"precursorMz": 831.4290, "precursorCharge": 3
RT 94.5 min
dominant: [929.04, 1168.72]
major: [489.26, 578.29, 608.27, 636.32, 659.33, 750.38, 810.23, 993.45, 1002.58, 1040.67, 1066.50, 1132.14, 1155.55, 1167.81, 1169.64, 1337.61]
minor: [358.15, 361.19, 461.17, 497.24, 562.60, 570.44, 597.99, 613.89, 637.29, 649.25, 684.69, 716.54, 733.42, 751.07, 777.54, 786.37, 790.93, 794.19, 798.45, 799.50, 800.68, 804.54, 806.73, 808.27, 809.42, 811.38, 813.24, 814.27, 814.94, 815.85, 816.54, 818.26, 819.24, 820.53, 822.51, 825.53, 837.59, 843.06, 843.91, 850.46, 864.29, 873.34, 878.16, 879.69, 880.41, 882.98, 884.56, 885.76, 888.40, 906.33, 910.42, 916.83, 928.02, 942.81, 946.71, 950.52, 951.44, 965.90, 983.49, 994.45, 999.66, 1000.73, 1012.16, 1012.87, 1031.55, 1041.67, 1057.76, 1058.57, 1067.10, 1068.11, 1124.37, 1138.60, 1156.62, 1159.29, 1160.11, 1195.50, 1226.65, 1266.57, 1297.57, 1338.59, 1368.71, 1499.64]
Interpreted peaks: 361.19: b1, 461.17: a2, 489.26: b2, 578.29: y9++, 608.27: a3, 613.89: y10++, 636.32: b3, 637.29: b3 isotope, 649.25: y11++, 659.33: y4, 733.42: b4, 750.38: y13++, 814.94: y14++, 864.29: b5, 929.04: y16++, 993.45: b6, 994.45: b6 isotope, 1002.58: y17++, 1066.50: y18++, 1124.37: b7, 1138.60: y9-NH3, 1155.55: y9, 1156.62: y9 isotope, 1195.50: b8, 1226.65: y10, 1266.57: b9, 1297.57: y11, 1337.61: b10, 1338.59: b10 isotope, 1368.71: y12
Candidate sequences:
* (tmt)-MQFPMEMAAAP(ox)GRP(ox)GP(ox)P(ox)GK(tmt)	doubtful, 30%
Neutral mass: 2491.265 Da

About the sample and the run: The sample was obtained from Homo sapiens. The study engineers an Fc-based transport vehicle binding CD98hc (SLC3A2) to carry antibodies across the blood-brain barrier, and characterises its kinetics and biodistribution in knock-in mice and cynomolgus monkeys. These runs are TMT-multiplexed proteomics of isolated brain vessels (capillaries), likely used to profile membrane transporter targets such as CD98hc at the blood-brain barrier. The runs are two TMT sets, each split into 8 high-pH fractions. Proteins were subjected to digestion with trypsin. Acquired on Orbitrap Fusion with CID. Fragment masses are of low resolution, good to about 0.5 m/z.